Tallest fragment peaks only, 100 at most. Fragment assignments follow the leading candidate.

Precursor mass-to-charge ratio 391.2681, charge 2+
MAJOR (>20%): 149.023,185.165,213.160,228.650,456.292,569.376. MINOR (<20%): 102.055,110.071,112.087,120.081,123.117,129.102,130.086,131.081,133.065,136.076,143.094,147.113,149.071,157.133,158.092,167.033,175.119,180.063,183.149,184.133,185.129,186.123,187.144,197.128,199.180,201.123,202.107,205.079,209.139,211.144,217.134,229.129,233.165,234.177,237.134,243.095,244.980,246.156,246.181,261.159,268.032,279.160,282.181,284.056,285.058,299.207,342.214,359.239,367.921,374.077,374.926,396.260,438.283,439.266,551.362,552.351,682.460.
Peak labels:
ion	m/z
y1 +R	175.119
y2 +A	246.156
y3 +L	359.239
y4 +P	456.292
y4²⁺	228.650
y5 +L	569.376
y6 +L	682.460
b2 +VL	213.160
y1-NH3	158.092
y2-NH3	229.129
y3-NH3	342.214
y4-H2O	438.283
y4-NH3	439.266
y5-NH3	552.351
a2	185.165
internal LA-CO	157.133
internal LP-CO	183.149
internal LA	185.129
internal LP	211.144
internal PLA	282.181
imm(R-NH3)	112.087
Possible sequences:
1. VLLPLAR - very strong, 99%
Molecular formula: C37H68N10O8; Monoisotopic mass: 780.5222 Da; Precursor mass error: -0.7 ppm; Bonds covered: 6 of 6; Taxon: Danio rerio; Measured neutral mass: 780.522 Da; Stretches of unproven order: none

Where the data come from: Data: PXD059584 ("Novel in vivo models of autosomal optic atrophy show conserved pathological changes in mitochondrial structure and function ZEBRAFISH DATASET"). Sampled organism(s): Danio rerio. The sample: material: larval heads. Protein digestion was performed with trypsin. Spectra were acquired on Q Exactive. Where isotope peaks gave a fragment's charge, it was converted to its singly charged m/z.